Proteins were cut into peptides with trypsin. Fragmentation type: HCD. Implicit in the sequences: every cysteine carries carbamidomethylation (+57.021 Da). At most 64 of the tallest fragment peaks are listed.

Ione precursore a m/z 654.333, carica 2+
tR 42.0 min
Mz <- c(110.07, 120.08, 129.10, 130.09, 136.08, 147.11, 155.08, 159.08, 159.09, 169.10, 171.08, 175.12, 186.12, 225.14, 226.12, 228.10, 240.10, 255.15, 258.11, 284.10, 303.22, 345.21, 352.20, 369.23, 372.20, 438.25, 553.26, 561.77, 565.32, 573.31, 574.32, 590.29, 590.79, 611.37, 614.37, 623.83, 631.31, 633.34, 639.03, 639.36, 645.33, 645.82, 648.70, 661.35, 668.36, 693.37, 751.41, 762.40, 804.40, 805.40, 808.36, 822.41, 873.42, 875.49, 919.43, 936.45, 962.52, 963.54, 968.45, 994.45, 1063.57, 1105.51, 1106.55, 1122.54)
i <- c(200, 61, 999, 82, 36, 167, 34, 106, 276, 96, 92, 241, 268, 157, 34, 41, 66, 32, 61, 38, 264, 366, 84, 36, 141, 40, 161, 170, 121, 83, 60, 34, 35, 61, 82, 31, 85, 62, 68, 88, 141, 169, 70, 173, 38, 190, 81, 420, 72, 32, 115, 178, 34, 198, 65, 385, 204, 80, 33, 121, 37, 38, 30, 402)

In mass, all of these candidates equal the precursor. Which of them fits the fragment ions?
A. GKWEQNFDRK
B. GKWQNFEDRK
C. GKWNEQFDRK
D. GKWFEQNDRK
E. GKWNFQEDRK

Candidate C: GKWNEQFDRK. Matches (b and y ions) = 8 for A, 7 for B, 10 for C, 7 for D and 8 for E.

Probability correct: 99%
Peak identities:
y1+	147.11
y2+	303.22
y4+	565.32
y5+	693.37
y6+	822.41
y7+	936.45
y8+	1122.54
y8++	561.77
b2+	186.12
b3+	372.20
y1-H2O+	129.10
y1-NH3+	130.09
y6-H2O+	804.40
y7-NH3+	919.43
y8-NH3+	1105.51
y8-NH3++	553.26
b2-NH3+	169.10
precursor-H2O++	645.33
internal EQ-H2O	240.10
internal EQ	258.11
imm F	120.08
imm W	159.09
precursor-H2O++ isotope	645.82